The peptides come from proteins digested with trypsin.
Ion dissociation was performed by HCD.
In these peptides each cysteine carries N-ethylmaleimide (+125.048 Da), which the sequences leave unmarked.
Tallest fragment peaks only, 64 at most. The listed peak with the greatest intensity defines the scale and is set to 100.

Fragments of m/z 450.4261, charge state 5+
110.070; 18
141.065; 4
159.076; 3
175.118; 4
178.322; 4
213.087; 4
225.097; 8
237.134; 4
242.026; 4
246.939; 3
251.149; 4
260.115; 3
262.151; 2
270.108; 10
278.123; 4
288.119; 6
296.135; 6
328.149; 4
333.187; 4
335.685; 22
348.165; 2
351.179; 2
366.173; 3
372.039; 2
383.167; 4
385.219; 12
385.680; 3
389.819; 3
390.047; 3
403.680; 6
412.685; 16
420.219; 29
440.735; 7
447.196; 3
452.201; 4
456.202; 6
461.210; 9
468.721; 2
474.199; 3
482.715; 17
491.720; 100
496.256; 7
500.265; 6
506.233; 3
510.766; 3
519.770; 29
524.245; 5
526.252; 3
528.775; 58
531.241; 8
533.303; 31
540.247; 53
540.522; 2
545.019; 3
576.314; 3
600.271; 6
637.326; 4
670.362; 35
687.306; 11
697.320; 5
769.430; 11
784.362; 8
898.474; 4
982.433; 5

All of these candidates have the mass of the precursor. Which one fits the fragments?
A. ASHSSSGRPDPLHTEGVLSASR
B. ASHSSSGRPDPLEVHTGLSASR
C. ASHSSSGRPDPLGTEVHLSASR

C

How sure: 99%
Matched peaks:
- immonium H, 110.070
- b2-H2O, 141.065
- b2, 159.076
- y1, 175.118
- int(PD), 213.087
- int(SH), 225.097
- int(VH), 237.134
- int(HL), 251.149
- y2, 262.151
- int(GTE-H2O), 270.108
- b3-H2O, 278.123
- int(GTE), 288.119
- b3, 296.135
- b10+++, 328.149
- y3, 333.187
- y6++, 335.685
- b4, 383.167
- y7++, 385.219
- b8++, 385.680
- y4, 420.219
- y8-H2O++, 440.735
- b10-H2O++, 482.715
- b10++, 491.720
- y9++, 500.265
- y10-H2O++, 519.770
- y10++, 528.775
- b11-H2O++, 531.241
- y5, 533.303
- b11++, 540.247
- y11-H2O++, 576.314
- y6, 670.362
- y7, 769.430
- y8, 898.474
- b10, 982.433